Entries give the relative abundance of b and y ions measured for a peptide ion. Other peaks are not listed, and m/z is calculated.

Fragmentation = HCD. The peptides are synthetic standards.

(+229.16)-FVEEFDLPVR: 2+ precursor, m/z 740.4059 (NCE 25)
BEGIN PEAKS
moz:175.119 | height:8 | annotation:y1
moz:371.240 | height:5 | annotation:y3
moz:377.239 | height:7 | annotation:b1
moz:476.307 | height:5 | annotation:b2
moz:484.324 | height:100 | annotation:y4
moz:599.351 | height:1 | annotation:y5
moz:605.350 | height:5 | annotation:b3
moz:734.392 | height:7 | annotation:b4
moz:746.420 | height:6 | annotation:y6
moz:875.462 | height:4 | annotation:y7
moz:881.461 | height:1 | annotation:b5
moz:996.488 | height:58 | annotation:b6
moz:1004.505 | height:3 | annotation:y8
moz:1103.573 | height:4 | annotation:y9
moz:1109.572 | height:7 | annotation:b7
END PEAKS

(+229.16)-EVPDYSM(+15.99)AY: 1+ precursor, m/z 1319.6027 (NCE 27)
BEGIN PEAKS
moz:359.213 | height:27 | annotation:b1
moz:400.154 | height:1 | annotation:y3
moz:458.281 | height:100 | annotation:b2
moz:487.186 | height:1 | annotation:y4
moz:555.334 | height:4 | annotation:b3
moz:650.249 | height:1 | annotation:y5
moz:670.361 | height:89 | annotation:b4
moz:833.424 | height:39 | annotation:b5
moz:862.329 | height:50 | annotation:y7
moz:920.456 | height:33 | annotation:b6
moz:961.397 | height:14 | annotation:y8
moz:1067.492 | height:20 | annotation:b7
moz:1138.529 | height:26 | annotation:b8
END PEAKS

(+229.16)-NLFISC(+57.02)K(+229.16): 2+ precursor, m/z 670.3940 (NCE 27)
BEGIN PEAKS
moz:344.213 | height:78 | annotation:b1
moz:376.276 | height:21 | annotation:y1
moz:457.297 | height:79 | annotation:b2
moz:536.306 | height:26 | annotation:y2
moz:604.366 | height:71 | annotation:b3
moz:623.338 | height:100 | annotation:y3
moz:717.450 | height:58 | annotation:b4
moz:736.422 | height:58 | annotation:y4
moz:804.482 | height:13 | annotation:b5
moz:883.491 | height:58 | annotation:y5
moz:964.512 | height:5 | annotation:b6
moz:996.575 | height:26 | annotation:y6
END PEAKS

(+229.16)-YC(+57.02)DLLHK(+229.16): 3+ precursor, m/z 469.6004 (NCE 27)
BEGIN PEAKS
moz:257.171 | height:100 | annotation:y2^2
moz:313.713 | height:13 | annotation:y3^2
moz:370.255 | height:17 | annotation:y4^2
moz:376.276 | height:32 | annotation:y1
moz:393.234 | height:2 | annotation:b1
moz:513.335 | height:36 | annotation:y2
moz:516.263 | height:5 | annotation:b6^2
moz:553.264 | height:1 | annotation:b2
moz:626.419 | height:3 | annotation:y3
moz:668.291 | height:21 | annotation:b3
moz:781.375 | height:16 | annotation:b4
moz:894.459 | height:12 | annotation:b5
END PEAKS

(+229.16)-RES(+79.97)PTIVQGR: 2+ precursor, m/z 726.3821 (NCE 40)
BEGIN PEAKS
moz:175.119 | height:61 | annotation:y1
moz:232.140 | height:14 | annotation:y2
moz:360.199 | height:11 | annotation:y3
moz:386.271 | height:51 | annotation:b1
moz:459.267 | height:13 | annotation:y4
moz:515.314 | height:17 | annotation:b2
moz:572.352 | height:12 | annotation:y5
moz:770.452 | height:100 | annotation:y7
END PEAKS